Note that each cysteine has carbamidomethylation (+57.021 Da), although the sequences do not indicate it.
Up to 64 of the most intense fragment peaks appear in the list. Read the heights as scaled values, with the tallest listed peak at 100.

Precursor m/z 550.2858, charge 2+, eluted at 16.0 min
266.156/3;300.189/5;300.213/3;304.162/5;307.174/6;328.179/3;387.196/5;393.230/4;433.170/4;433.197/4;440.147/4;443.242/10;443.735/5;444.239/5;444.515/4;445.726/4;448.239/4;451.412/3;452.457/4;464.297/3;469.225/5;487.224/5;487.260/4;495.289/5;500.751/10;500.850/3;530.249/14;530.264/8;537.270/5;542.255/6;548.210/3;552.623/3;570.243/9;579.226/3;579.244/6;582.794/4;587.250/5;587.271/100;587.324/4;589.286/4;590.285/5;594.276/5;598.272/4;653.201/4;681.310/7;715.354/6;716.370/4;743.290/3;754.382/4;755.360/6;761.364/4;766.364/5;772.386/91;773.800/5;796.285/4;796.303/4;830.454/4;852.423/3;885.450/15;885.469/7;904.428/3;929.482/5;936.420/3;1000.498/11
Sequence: VDIGKGPEER, 99%
Calculated monoisotopic mass: 1098.5669 Da
Cleavage: one end was not made by the enzyme
Stretches of unproven order: E9-R10
Fragment annotation:
mz,ion
300.189,a3
304.162,y2
328.179,b3
433.197,y3
443.242,y8^2
495.289,b5-H2O
500.751,y9^2
530.249,y4
570.243,y5-NH3
587.271,y5
715.354,y6
754.382,y7-H2O
755.360,y7-NH3
772.386,y7
885.469,y8
1000.498,y9

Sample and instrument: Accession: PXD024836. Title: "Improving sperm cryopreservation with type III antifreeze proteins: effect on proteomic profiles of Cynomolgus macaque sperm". The sample: organism: Macaca fascicularis; material: sperm. The digesting enzyme was trypsin. Measured on timsTOF Pro.